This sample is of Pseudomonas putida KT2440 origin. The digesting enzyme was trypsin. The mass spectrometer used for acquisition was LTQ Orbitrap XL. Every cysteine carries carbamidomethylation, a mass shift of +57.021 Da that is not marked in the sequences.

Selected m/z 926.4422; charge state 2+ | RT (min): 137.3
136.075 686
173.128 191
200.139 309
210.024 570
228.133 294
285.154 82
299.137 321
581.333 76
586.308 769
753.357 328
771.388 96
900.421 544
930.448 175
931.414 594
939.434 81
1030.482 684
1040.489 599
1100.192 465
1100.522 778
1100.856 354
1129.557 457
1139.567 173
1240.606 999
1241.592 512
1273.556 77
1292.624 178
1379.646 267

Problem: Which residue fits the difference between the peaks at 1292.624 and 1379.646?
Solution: Here the gap is 87.022, a match for serine (S) with its residue mass of 87.032.

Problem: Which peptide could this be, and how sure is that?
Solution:
1. NLGSTSYVVCGQPQWR (0.99)

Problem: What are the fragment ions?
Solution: 586.31 is y4; 771.39 is y6; 931.41 is y7; 1030.48 is y8; 1129.56 is y9; 1292.62 is y10; 1379.65 is y11; 228.13 is b2; 285.15 is b3; 200.14 is a2; 136.08 is imm(Y)

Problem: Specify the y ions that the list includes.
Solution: y4, y6, y7, y8, y9, y10 and y11.

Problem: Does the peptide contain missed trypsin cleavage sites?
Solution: No, none.